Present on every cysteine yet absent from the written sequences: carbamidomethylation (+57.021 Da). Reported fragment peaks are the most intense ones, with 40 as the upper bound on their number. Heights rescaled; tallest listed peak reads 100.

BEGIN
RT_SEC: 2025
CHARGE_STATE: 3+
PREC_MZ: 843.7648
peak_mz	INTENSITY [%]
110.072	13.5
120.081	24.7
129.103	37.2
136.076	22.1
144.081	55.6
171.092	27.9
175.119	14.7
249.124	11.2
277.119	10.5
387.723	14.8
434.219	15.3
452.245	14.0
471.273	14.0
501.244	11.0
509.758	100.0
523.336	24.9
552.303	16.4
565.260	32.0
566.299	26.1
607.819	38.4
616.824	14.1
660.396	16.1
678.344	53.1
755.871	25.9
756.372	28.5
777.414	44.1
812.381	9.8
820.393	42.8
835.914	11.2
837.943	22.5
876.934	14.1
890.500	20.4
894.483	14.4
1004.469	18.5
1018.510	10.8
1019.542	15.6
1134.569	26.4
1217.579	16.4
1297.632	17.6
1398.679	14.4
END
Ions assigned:
175.119 → y1 +R
434.219 → y3 +MQ
565.260 → y4 +M
678.344 → y5 +L
777.414 → y6 +V
890.500 → y7 +L
1019.542 → y8 +E
1134.569 → y9 +D
1297.632 → y10 +Y
1398.679 → y11 +T
523.336 → b4
660.396 → b5 +H
387.723 → b6^2+ +N
452.245 → b7^2+ +E
1018.510 → b8 +D
509.758 → b8^2+
566.299 → b9^2+ +I
616.824 → b10^2+ +T
755.871 → b12^2+ +YD
820.393 → b13^2+ +E
876.934 → b14^2+ +L
501.244 → b8-NH3^2+
607.819 → b10-H2O^2+
110.072 → immonium H
136.076 → immonium Y
756.372 → b12^2+ isotope
Candidate: [Carbamyl]-RIPIHNEDITYDELVLMMQR, 99%
Mass error: +8.3 ppm
Matched intensity: 70%
Protein: Protein TFG (TFG, Q92734)
Measured neutral mass: 2528.273 Da

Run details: Biological source: Homo sapiens. Conditions of this sample: clinical group: histologically normal; time: fetal; material: ovary; extract: basic reversed-phase peptide fractionation; method: basic reversed-phase fractionation, LTQ Orbitrap Velos; fraction: 20. Digestion was done with trypsin. Frag. method: HCD.